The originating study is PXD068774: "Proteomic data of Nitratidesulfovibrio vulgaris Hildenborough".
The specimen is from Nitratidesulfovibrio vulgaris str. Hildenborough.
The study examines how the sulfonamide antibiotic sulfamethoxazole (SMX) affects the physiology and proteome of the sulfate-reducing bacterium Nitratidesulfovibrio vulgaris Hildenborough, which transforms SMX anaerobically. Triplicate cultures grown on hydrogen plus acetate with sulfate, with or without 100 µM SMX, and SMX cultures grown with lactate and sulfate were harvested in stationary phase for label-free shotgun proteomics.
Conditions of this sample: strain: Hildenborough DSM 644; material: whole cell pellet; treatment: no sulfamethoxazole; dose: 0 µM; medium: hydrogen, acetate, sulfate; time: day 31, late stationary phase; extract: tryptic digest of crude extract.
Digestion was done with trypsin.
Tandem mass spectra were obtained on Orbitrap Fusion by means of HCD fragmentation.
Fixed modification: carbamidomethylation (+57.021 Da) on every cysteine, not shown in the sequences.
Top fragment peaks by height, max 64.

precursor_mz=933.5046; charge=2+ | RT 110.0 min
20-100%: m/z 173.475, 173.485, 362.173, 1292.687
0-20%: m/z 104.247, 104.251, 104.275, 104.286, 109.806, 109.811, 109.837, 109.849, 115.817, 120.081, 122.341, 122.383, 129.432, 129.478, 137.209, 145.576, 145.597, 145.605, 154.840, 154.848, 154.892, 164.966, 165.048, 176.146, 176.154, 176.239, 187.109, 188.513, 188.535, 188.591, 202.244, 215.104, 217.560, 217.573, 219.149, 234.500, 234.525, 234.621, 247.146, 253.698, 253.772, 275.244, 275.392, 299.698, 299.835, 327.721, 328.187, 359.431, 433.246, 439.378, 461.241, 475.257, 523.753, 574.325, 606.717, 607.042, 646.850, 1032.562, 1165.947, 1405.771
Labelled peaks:
y_9	1032.562
y_11	1292.687
y_11²⁺	646.850
y_12	1405.771
b_2	247.146
b_3	362.173
b_4	461.241
b_5	574.325
a_2	219.149
a_4	433.246
int DVL	328.187
imm. F	120.081
Sequence: FVDVLPYLNTSESLLR
How sure: 0.90
Theoretical neutral mass: 1864.9935 Da | Intensity explained: 44% | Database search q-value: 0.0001 | Protein: L-glutamate gamma-semialdehyde dehydrogenase (putA, Q725V6) | Location: 55-70 | Measured neutral mass: 1864.995 Da | Order taken from the database: F1-V2, P6-Y7, L8-R16